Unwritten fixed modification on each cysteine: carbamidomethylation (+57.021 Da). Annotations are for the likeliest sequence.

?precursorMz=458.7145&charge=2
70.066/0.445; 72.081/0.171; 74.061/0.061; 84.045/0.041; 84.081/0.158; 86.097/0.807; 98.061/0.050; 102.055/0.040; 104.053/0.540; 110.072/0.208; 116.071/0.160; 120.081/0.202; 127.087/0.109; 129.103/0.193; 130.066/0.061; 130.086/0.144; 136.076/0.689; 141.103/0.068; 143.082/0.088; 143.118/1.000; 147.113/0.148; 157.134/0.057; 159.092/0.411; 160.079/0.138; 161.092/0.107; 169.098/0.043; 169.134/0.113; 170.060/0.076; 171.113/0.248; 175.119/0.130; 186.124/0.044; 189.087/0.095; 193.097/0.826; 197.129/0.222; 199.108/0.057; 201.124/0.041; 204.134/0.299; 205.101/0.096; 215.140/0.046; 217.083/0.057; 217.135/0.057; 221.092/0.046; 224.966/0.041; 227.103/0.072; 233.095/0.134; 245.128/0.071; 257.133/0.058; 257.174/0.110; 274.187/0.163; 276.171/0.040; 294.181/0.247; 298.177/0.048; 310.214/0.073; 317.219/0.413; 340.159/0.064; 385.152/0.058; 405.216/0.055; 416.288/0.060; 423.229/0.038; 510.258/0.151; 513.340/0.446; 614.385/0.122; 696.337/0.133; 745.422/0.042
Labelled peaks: 147.113 is y1, 294.181 is y2, 423.229 is y3, 510.258 is y4, 696.337 is y5, 221.092 is b2, 129.103 is y1-H2O, 130.086 is y1-NH3, 276.171 is y2-H2O, 405.216 is y3-H2O, 340.159 is y5-NH3++, 193.097 is a2, 84.045 is imm(E-H2O), 84.081 is imm(K-NH3), 102.055 is imm(E), 120.081 is imm(F), 136.076 is imm(Y), 159.092 is imm(W)
Shortlist:
1) GYWSEFK (confidence 0.99)
Calculated mass: 915.4127 Da; Error: +1.9 ppm; Matched intensity: 32%; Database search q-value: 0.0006; Taxon: Streptomyces peucetius; Neutral mass: 915.414 Da

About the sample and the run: The sample under study is from Streptomyces peucetius subsp. caesius. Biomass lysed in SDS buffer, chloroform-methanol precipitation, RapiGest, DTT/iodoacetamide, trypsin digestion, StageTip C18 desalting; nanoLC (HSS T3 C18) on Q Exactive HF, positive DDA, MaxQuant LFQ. The proteins were cleaved with trypsin. Instrument used: Q Exactive HF. Fragmentation used: HCD.